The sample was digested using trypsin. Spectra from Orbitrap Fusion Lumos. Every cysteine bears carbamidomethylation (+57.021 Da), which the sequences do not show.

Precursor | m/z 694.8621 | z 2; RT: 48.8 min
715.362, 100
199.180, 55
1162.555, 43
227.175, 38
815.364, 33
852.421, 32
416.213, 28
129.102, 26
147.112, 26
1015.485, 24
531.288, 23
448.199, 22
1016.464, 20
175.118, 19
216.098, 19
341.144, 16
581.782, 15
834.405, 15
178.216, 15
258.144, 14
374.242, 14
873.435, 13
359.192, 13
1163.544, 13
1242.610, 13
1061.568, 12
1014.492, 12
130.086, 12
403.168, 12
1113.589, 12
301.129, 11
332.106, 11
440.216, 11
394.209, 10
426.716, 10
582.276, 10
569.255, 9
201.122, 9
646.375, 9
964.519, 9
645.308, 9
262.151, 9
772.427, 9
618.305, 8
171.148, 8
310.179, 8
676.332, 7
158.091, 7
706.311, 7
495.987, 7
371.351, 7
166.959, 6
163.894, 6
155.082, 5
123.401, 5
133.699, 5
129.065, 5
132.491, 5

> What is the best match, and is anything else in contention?
ILFYHPNEVEK (confident)

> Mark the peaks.
m/z 715.362: y6
m/z 199.180: a2
m/z 1162.555: y9
m/z 227.175: b2
m/z 852.421: y7
m/z 129.102: y1-H2O
m/z 147.112: y1
m/z 1015.485: y8
m/z 448.199: internal FYH
m/z 341.144: internal PNE
m/z 581.782: y9^2
m/z 834.405: y7-H2O
m/z 258.144: y2-H2O
m/z 374.242: b3
m/z 1242.610: b10
m/z 1014.492: b8
m/z 130.086: y1-NH3
m/z 1113.589: b9
m/z 301.129: internal YH
m/z 440.216: internal PNEV
m/z 426.716: y7^2
m/z 569.255: internal PNEVE
m/z 618.305: y5

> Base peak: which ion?
The ion y6 accounts for m/z 715.362: the last 6 residues (PNEVEK), charge 1+.

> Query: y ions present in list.
y1, y5, y6, y7, y8 and y9.

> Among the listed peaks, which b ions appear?
b2, b3, b8, b9 and b10.